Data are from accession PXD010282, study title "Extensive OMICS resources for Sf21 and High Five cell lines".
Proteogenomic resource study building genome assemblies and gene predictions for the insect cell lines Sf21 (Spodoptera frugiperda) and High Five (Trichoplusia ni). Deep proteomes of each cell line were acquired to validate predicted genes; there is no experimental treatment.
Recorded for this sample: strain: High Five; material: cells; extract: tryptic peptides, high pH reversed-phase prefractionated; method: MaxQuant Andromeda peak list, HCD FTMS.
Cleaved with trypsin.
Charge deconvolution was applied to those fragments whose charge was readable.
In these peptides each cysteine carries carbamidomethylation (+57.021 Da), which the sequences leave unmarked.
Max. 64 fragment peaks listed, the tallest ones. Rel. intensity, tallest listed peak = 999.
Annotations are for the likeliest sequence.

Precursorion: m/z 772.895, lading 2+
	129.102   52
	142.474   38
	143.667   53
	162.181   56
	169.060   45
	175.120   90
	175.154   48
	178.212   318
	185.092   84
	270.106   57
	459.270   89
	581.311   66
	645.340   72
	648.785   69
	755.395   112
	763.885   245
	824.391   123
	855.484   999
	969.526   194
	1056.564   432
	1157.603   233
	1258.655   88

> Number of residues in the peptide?
Peptide length = 14 residues.

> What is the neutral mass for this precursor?
The neutral mass is 1543.775 Da, from (m/z − 1.00728) × 2.

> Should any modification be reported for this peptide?
No, nothing to report.

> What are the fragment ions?
y1 +R at 175.120, y4 +NAV at 459.270, y5 +W at 645.340, y7 +PL at 855.484, y8 +N at 969.526, y9 +S at 1056.564, y10 +T at 1157.603, y11 +T at 1258.655, b2-NH3 at 169.060, b3-NH3 at 270.106, precursor-H2O²⁺ at 763.885

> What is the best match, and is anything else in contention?
QGTTTSNPLWNAVR (confidence 99%)

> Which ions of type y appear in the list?
y1, y4, y5, y7, y8, y9, y10 and y11.

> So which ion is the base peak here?
The ion y7 gives the peak at m/z 855.484; it corresponds to the last 7 residues (PLWNAVR), charge 1+.

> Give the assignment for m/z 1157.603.
The peak at m/z 1157.603 comes from y10, that is, the last 10 residues (TSNPLWNAVR), charge 1+.

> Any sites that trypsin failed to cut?
Missed sites: 0.